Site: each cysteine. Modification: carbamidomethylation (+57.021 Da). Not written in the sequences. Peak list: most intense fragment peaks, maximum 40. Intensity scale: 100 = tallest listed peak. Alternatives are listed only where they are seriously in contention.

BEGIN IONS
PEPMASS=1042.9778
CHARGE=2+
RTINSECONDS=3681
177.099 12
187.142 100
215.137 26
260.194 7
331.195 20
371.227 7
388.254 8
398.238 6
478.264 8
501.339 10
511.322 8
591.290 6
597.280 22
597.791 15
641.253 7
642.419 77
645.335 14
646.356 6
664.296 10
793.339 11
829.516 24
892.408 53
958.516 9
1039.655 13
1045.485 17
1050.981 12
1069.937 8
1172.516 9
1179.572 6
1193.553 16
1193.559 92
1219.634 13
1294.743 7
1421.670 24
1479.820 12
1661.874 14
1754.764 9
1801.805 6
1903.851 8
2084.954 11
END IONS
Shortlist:
1) GFTDSGVEVPCSEEIFPSK (confidence 90%)
Mods: only the fixed ones; Monoisotopic mass: 2083.9408 Da; Intensity explained: 25%; From protein: Large ribosomal subunit protein uL18 (rpl18, A0A1N5VZP3); Residues: 117-135; Species: Cuniculiplasma divulgatum; Residues the ladder does not order: G1-V7, P10-I15, P17-K19
Annotated peaks: 331.195 y3, 478.264 y4, 597.280 y10^2, 664.296 b7, 793.339 b8, 892.408 b9, 1193.553 y10, 1421.670 y12, 1754.764 b16, 2084.954 precursor

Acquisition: Sampled organism(s): Cuniculiplasma divulgatum. Proteolysis: trypsin.